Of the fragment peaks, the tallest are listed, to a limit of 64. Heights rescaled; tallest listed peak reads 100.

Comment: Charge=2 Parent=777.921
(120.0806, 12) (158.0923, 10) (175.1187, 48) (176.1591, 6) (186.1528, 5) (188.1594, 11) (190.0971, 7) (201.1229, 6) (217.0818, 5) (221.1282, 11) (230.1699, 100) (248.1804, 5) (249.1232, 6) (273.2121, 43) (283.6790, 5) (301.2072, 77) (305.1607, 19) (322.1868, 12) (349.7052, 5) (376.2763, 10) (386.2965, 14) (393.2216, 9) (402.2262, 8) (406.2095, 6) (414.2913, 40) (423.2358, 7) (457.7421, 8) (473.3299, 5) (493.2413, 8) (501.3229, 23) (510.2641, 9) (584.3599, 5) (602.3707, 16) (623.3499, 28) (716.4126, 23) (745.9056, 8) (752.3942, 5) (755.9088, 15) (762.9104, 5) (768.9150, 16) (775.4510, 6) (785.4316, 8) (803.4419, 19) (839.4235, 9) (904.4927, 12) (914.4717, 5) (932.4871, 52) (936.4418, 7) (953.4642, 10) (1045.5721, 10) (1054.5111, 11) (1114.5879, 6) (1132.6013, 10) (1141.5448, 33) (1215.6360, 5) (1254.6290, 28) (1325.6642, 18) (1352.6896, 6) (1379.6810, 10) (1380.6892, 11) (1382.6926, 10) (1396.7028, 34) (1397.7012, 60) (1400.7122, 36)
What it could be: {"[+229.1629]-AISTNSELSTFR": "50%", "[+229.1629]-ALSTNSELSTFR": "50%"}
Fragment assignments, taking the likeliest candidate: 120.0806 is immonium F, 158.0923 is y1-NH3, 175.1187 is y1, 201.1229 is internal IS, 217.0818 is internal SE, 221.1282 is internal TF-CO, 230.1699 is cleaved tag, 249.1232 is internal TF, 273.2121 is a1, 301.2072 is b1, 305.1607 is y2-NH3, 322.1868 is y2, 386.2965 is a2, 406.2095 is y3-NH3, 414.2913 is b2, 423.2358 is y3, 473.3299 is a3, 493.2413 is y4-NH3, 501.3229 is b3, 510.2641 is y4, 584.3599 is b4-H2O, 602.3707 is b4, 623.3499 is y5, 716.4126 is b5, 752.3942 is y6, 768.9150 is prec-H2O 2+, 775.4510 is a6, 785.4316 is b6-H2O, 803.4419 is b6, 839.4235 is y7, 904.4927 is a7, 914.4717 is b7-H2O, 932.4871 is b7, 936.4418 is y8-NH3, 953.4642 is y8, 1045.5721 is b8, 1054.5111 is y9, 1114.5879 is b9-H2O, 1132.6013 is b9, 1141.5448 is y10, 1215.6360 is b10-H2O, 1254.6290 is y11

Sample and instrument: The study covers Homo sapiens and Mus musculus. enzyme=trypsin. The spectra were recorded with HCD fragmentation.